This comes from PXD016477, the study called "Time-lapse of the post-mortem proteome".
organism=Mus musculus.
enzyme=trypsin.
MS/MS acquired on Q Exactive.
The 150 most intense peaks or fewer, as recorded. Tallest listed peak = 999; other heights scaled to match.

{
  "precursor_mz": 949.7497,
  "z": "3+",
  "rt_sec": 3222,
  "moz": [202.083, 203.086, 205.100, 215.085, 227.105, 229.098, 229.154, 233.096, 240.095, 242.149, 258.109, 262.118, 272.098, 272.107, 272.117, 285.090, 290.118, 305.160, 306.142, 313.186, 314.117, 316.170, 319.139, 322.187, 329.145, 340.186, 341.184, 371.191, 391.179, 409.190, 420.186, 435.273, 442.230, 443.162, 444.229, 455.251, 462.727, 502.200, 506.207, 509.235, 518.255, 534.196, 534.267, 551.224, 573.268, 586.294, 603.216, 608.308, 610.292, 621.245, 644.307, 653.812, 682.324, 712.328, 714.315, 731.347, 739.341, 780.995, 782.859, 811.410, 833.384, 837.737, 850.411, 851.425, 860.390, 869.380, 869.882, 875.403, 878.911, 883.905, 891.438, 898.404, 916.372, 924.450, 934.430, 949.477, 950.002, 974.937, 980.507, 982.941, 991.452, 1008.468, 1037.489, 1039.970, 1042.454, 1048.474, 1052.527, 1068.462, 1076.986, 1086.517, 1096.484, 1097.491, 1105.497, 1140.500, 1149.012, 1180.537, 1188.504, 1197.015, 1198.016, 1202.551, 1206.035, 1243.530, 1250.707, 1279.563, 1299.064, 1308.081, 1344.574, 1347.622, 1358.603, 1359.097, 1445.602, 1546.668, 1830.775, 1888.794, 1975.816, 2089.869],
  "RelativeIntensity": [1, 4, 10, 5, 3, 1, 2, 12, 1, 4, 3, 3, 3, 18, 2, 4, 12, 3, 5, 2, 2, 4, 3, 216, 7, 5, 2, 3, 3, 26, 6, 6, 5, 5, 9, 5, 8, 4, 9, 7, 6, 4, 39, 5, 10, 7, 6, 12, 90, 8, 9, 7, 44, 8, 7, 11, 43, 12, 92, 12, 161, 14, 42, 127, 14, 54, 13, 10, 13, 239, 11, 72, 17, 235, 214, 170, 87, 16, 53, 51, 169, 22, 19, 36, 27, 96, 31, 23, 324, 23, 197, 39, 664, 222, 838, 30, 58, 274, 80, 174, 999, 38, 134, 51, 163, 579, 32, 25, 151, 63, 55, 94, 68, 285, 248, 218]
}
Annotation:
y2 +FR	322.19
y4 +PD	534.27
y9 2+	518.26
y11 2+ +PS	610.29
y12 2+ +S	653.81
y13 2+ +G	682.32
y14 2+ +N	739.34
y15 2+ +S	782.86
y16 2+ +T	833.38
y17 2+ +T	883.91
y18 2+ +T	934.43
y19 2+ +N	991.45
y20 2+ +N	1048.47
y21 2+ +G	1076.99
y22 2+ +G	1105.50
y23 2+ +S	1149.01
y25 2+ +FN	1279.56
y26 2+ +G	1308.08
y27 2+ +T	1358.60
b2 +MT	233.10
b3 +G	290.12
b5 +FN	551.22
y2-NH3	305.16
y3-NH3	420.19
y11-NH3	1202.55
y19-NH3 2+	982.94
y20-NH3 2+	1039.97
y21-NH3 2+	1068.46
y22-H2O 2+	1096.48
y23-NH3 2+	1140.50
y26-H2O 2+	1299.06
b2-H2O	215.09
b3-H2O	272.11
b5-NH3	534.20
b25-H2O 2+	1197.02
a2	205.10
internal-NS	202.08
internal-FN	262.12
internal-TGF	306.14
internal-GFN	319.14
internal-GSPS	329.15
internal-TTTS	391.18
y27 2+ iso1	1359.10
Peptide candidates:
#1 MTGFNSGGNNTTTSNGSPSSNSGRPDFR (0.99)
Molecular formula: C113H175N39O46S
Theoretical neutral mass: 2846.2274 Da
Error: -0.0 ppm
Explained intensity: 59%
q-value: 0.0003
Species: Mus musculus
Precursor neutral mass: 2846.227 Da
Residues the ladder does not order: F4-N5, P18-S19, S20-R24, P25-D26, F27-R28